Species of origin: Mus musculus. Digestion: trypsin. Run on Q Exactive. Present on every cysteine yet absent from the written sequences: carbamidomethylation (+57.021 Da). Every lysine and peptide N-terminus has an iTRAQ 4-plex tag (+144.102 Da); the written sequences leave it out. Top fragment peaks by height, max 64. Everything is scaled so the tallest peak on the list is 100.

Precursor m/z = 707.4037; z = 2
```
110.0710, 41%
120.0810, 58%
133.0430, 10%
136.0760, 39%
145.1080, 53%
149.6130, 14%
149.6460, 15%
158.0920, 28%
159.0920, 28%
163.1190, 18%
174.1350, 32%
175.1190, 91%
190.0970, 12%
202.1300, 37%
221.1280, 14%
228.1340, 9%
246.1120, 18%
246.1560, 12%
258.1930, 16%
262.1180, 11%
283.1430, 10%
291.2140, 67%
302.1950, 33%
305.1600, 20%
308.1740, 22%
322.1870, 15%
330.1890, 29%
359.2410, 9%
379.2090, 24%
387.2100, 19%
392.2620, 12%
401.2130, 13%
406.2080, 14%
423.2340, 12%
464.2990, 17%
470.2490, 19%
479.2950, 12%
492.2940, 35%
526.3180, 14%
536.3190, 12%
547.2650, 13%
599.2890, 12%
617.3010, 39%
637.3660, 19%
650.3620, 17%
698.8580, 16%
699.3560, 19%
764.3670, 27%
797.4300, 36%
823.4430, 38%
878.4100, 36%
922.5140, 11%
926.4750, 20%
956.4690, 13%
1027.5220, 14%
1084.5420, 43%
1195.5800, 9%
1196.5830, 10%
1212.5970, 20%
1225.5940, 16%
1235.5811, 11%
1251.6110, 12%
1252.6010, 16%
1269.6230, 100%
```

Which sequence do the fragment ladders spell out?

For precursor m/z 707.4037 and charge 2+: neutral mass 1412.793 Da.

y series, read from the C-terminus, starting from water plus a proton (19.018):
y1 291.2140: +272.1962 = K(+144.10)
y2 392.2620: +101.0480 = T
y3 479.2950: +87.0330 = S
y5 637.3660: +158.0710 = a gap that fits A + S, or G + T (order open)
y6 823.4430: +186.0770 = W
y7 922.5140: +99.0710 = V
Whole peptide (MH+) minus the last y ion: 491.29 = an unresolved gap

For the b series, read from the N-terminus and start from a proton (1.007):
b1 308.1740: +307.1667 = Y with the terminal +144.10
b2 379.2090: +71.0350 = A
b3 492.2940: +113.0850 = L/I

What the steps support is YALVW<gap 158.0710>STK; they leave the rest open. I and L are not distinguished.

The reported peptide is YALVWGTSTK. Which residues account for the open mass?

Gap 158.0710 -> GT (158.069)
The whole peptide comes to 1412.791 Da, against 1412.793 measured.

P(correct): 0.99
Peak labels: 291.2140 y1 +K | 392.2620 y2 +T | 479.2950 y3 +S | 637.3660 y5 +GT | 823.4430 y6 +W | 922.5140 y7 +V | 308.1740 b1 +Y | 379.2090 b2 +A | 492.2940 b3 +L | 464.2990 a3 | 136.0760 immonium Y | 159.0920 immonium W | 145.1080 tag ion